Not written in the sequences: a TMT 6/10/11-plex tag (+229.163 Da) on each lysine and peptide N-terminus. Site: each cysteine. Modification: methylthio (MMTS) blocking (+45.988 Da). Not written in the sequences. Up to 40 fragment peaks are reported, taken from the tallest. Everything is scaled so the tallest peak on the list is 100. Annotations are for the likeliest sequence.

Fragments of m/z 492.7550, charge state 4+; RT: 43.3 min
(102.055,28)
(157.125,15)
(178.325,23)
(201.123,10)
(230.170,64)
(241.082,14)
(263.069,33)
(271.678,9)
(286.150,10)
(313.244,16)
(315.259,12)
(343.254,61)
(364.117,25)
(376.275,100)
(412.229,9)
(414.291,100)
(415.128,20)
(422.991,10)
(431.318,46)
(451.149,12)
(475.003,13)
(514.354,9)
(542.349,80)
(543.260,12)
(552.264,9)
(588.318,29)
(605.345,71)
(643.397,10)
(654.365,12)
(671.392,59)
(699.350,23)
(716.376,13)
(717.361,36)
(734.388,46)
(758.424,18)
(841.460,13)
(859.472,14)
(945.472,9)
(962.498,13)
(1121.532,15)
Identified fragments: y1 376.275, y3 605.345, y4 734.388, y6 962.498, b1 343.254, b2 414.291, b3 542.349, b4 671.392, b5 758.424, b6 859.472, b8 1121.532, y3-NH3 588.318, y4-H2O 716.376, y4-NH3 717.361, y6-NH3 945.472, b4-NH3 654.365, b6-H2O 841.460, a1 315.259, a3 514.354, a4 643.397, int. M[Oxidation]D 263.069, int. TM[Oxidation]D 364.117, int. STM[Oxidation]D 451.149, immonium E 102.055, whole tag 230.170
Rank 1: LAQESTM[Oxidation]DIENDK
Certainty: confident, 99%
Other candidates: none found
Molecular formula: C76[13C]8H140N18[15N]2O31S
Theoretical neutral mass: 1966.9923 Da
Mass error: -0.7 ppm
Explained intensity: 79%
Bonds covered: 11 of 12
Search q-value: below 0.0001
Observed mass: 1966.991 Da
Order taken from the database: N11-D12

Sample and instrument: The biological source of the sample is Mus musculus. Conditions of this sample: strain: C57BL/6J; material: quadriceps muscle; extract: TiO2 phosphopeptide enrichment (acetyl-lysine flow-through); sex: female; mixed groups: young, aged, aged + Corylin, pooled reference. Protease for the digest: trypsin. Mass spectrometer: Orbitrap Fusion Lumos.